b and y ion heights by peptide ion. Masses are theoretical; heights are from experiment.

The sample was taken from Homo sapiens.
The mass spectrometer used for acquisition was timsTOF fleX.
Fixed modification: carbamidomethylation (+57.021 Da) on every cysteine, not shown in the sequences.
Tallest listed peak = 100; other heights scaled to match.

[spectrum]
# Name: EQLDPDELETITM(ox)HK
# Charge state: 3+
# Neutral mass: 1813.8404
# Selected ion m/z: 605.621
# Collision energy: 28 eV
m/e	int %	ion
532.255	49	y4
645.339	21	y5
665.321	100	y11++
722.835	23	y12++
746.387	44	y6
779.377	76	y13++
827.342	8	b7
875.429	50	y7
988.513	46	y8
1117.556	19	y9

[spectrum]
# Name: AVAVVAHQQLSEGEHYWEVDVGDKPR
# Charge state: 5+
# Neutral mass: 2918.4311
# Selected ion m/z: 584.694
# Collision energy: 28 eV
m/e	int %	ion
515.294	45	y4
572.315	99	y5
671.383	64	y6
843.897	76	y14++
860.426	88	b16++
885.479	58	y8
908.418	11	y15++
951.935	100	y16++

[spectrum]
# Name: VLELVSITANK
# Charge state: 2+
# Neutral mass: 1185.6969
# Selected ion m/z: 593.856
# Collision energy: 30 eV
m/e	int %	ion
342.202	50	b3
433.241	25	y4
455.286	40	b4
546.325	36	y5
554.355	46	b5
633.357	100	y6
641.387	33	b6
732.425	61	y7
754.471	10	b7
845.509	50	y8
974.552	51	y9
1087.636	31	y10

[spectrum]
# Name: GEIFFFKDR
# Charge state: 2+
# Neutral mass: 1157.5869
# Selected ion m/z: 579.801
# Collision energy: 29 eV
m/e	int %	ion
418.241	26	y3
447.224	10	b4
565.309	74	y4
594.292	53	b5
712.378	49	y5
859.446	100	y6
972.530	77	y7
984.483	44	b8